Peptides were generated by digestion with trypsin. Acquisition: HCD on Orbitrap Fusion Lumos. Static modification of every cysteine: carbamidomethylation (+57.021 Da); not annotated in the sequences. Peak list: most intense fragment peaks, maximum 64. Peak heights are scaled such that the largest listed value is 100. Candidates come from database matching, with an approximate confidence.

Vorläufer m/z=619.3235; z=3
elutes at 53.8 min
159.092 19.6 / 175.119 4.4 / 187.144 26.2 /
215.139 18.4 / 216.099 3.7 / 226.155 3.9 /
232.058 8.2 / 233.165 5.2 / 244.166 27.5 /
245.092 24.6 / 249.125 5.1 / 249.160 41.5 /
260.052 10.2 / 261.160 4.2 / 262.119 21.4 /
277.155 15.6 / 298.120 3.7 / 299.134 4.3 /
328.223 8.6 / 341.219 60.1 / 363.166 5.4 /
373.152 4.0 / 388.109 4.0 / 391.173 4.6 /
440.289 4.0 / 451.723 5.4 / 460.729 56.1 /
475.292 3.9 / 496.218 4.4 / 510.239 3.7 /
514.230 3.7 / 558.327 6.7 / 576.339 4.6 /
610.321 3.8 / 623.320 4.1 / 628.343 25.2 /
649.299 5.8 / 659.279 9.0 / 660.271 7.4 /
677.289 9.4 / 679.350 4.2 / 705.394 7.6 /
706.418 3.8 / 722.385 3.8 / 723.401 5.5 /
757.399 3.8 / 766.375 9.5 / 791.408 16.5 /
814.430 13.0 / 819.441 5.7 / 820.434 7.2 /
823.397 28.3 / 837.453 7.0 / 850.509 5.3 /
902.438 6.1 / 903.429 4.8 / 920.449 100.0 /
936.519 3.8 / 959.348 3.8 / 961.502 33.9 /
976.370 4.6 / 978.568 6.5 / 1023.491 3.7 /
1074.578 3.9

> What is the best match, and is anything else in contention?
TLLFTFNVPGSGNTYPK, probability 99%

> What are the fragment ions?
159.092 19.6 ? / 175.119 4.4 ? / 187.144 26.2 a2 /
215.139 18.4 b2 / 216.099 3.7 NT internal / 226.155 3.9 y2-18 /
232.058 8.2 ? / 233.165 5.2 LF-28 internal / 244.166 27.5 y2 /
245.092 24.6 ? / 249.125 5.1 FT internal / 249.160 41.5 ? /
260.052 10.2 ? / 261.160 4.2 LF internal / 262.119 21.4 FN internal /
277.155 15.6 ? / 298.120 3.7 ? / 299.134 4.3 PGSG internal /
328.223 8.6 b3 / 341.219 60.1 ? / 363.166 5.4 TFN internal /
373.152 4.0 ? / 388.109 4.0 ? / 391.173 4.6 ? /
440.289 4.0 ? / 451.723 5.4 y9-18^2 / 460.729 56.1 y9^2 /
475.292 3.9 b4 / 496.218 4.4 ? / 510.239 3.7 FTFN internal /
514.230 3.7 PGSGNT internal / 558.327 6.7 b5-18 / 576.339 4.6 b5 /
610.321 3.8 ? / 623.320 4.1 ? / 628.343 25.2 ? /
649.299 5.8 ? / 659.279 9.0 ? / 660.271 7.4 ? /
677.289 9.4 ? / 679.350 4.2 ? / 705.394 7.6 b6-18 /
706.418 3.8 ? / 722.385 3.8 ? / 723.401 5.5 ? /
757.399 3.8 ? / 766.375 9.5 y7 / 791.408 16.5 ? /
814.430 13.0 ? / 819.441 5.7 b7-18 / 820.434 7.2 ? /
823.397 28.3 y8 / 837.453 7.0 b7 / 850.509 5.3 ? /
902.438 6.1 y9-18 / 903.429 4.8 y9-17 / 920.449 100.0 y9 /
936.519 3.8 b8 / 959.348 3.8 ? / 961.502 33.9 ? /
976.370 4.6 ? / 978.568 6.5 ? / 1023.491 3.7 ? /
1074.578 3.9 ?

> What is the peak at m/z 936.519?
The peak at m/z 936.519 belongs to b8, i.e. the first 8 residues (TLLFTFNV), charge 1+.

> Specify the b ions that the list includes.
b2, b3, b4, b5, b7 and b8.